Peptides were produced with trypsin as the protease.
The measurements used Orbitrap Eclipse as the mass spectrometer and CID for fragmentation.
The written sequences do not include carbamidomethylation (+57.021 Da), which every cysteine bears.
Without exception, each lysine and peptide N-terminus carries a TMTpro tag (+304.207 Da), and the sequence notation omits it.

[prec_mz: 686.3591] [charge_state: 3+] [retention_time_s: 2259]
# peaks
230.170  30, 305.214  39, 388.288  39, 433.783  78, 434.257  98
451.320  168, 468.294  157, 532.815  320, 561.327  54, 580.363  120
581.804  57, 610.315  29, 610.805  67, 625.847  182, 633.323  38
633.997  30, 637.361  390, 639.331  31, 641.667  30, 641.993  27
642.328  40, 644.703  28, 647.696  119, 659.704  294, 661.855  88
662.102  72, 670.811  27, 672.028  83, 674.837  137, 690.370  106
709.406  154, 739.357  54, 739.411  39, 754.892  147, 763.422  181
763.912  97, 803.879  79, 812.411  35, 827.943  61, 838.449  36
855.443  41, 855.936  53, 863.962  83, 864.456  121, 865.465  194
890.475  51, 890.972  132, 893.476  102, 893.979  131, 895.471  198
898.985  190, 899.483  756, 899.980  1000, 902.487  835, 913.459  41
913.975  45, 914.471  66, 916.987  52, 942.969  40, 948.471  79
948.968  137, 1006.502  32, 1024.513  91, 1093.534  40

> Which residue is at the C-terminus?
K, lysine.

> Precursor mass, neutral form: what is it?
In daltons, 2056.055, from (m/z − 1.00728) × 3.

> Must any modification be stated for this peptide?
Yes. The peptide carries the following: phosphorylation on S3.

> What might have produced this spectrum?
EKS[+79.9663]EGEEEK
How sure: secure

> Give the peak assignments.
b4-H3PO4 2+ at 532.815 | y5 at 895.471 | b6-H3PO4 2+ at 625.847 | y8-H3PO4 2+ at 763.422 | y1 at 451.320 | b3-H3PO4 2+ at 468.294 | y3 at 709.406 | b8-H3PO4 2+ at 754.892 | b6 2+ at 674.837 | y2 at 580.363 | b7-H3PO4 2+ at 690.370 | b1 at 434.257 | y6 at 1024.513 | b8 2+ at 803.879 | b2 2+ at 433.783 | b4 2+ at 581.804 | b7 2+ at 739.357 | b5-H3PO4 2+ at 561.327 | y7-H3PO4 at 1093.534 | cleaved tag at 305.214 | y4 at 838.449 | y8 2+ at 812.411 | y6-H2O at 1006.502 | b5 2+ at 610.315

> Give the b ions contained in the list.
b1, b2, b4, b5, b6, b7 and b8.